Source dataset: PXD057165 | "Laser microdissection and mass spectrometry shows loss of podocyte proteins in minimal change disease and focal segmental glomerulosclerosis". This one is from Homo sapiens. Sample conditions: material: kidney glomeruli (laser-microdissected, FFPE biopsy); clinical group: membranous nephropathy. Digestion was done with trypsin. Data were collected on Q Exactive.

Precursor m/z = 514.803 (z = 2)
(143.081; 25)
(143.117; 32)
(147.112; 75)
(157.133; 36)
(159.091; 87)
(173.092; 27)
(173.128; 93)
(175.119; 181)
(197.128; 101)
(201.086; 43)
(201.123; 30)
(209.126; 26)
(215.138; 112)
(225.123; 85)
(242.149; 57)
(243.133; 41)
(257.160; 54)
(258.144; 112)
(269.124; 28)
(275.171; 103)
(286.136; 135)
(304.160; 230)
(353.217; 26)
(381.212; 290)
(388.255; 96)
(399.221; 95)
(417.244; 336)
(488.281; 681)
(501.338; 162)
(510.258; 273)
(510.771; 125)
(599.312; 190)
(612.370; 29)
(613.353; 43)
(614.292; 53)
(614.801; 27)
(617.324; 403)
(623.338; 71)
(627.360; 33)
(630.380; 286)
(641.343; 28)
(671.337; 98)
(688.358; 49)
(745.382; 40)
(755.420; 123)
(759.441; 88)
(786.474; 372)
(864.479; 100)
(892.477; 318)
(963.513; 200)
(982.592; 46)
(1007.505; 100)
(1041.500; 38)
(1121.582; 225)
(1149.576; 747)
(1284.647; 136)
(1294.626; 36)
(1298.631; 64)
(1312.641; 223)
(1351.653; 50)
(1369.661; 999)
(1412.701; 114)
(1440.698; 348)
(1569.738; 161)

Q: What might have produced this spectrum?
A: ELK(fo)ELIQK
Estimated confidence: 0.90

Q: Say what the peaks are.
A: y6 (786.474) | b3-H2O (381.212) | y5 (630.380) | b4-H2O (510.258) | y4 (501.338) | y2-NH3 (258.144) | a2 (215.138) | y2 (275.171) | b7-H2O (864.479) | y3 (388.255) | b3 (399.221) | b2-H2O (225.123) | y1 (147.112) | b5-H2O (623.338) | y2-H2O (257.160) | y5-NH3 (613.353) | b2 (243.133) | y5-H2O (612.370) | b5 (641.343)

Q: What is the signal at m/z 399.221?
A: The signal at m/z 399.221 corresponds to b3, namely the first 3 residues (ELK), charge 1+.

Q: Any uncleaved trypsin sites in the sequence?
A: Zero.